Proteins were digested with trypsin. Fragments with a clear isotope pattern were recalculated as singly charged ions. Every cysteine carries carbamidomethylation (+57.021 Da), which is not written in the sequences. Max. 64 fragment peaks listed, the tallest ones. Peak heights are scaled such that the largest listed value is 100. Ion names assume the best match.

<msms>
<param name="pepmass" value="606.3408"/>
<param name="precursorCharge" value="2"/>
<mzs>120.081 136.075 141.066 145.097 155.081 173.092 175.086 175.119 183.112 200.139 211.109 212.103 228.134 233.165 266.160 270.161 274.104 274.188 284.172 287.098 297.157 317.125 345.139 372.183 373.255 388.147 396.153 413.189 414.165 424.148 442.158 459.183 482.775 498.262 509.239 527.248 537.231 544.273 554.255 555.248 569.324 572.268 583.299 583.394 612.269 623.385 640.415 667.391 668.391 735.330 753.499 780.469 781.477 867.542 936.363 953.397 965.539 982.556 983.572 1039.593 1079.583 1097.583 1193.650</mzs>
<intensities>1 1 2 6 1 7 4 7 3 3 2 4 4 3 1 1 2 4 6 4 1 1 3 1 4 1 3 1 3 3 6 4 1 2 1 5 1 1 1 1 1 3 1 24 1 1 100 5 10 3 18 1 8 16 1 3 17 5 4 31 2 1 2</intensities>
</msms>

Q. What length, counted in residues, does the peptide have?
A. Its length is 12 residues.

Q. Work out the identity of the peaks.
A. 145.097 a2 | 155.081 b2-H2O | 173.092 b2 | 175.119 y1 | 200.139 internal NI-CO | 212.103 b3-H2O | 228.134 internal NI | 274.104 internal TGD | 274.188 y2 | 287.098 internal GDN | 345.139 b4 | 373.255 y3 | 388.147 internal TGDN | 442.158 b5-NH3 | 459.183 b5 | 544.273 a6 | 554.255 b6-H2O | 555.248 b6-NH3 | 572.268 b6 | 583.394 y5 | 612.269 b7-NH3 | 623.385 y6-NH3 | 640.415 y6 | 753.499 y7 | 867.542 y8 | 965.539 y9-NH3 | 1039.593 y10

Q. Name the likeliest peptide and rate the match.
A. ATGDNIGPIVVR
Chance of being right: 99%

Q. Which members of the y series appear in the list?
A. y1, y2, y3, y5, y6, y7, y8 and y10.

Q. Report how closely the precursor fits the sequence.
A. m/z calculated: 606.3408. Resulting error: +0.1 ppm.

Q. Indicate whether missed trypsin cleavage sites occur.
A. There are none.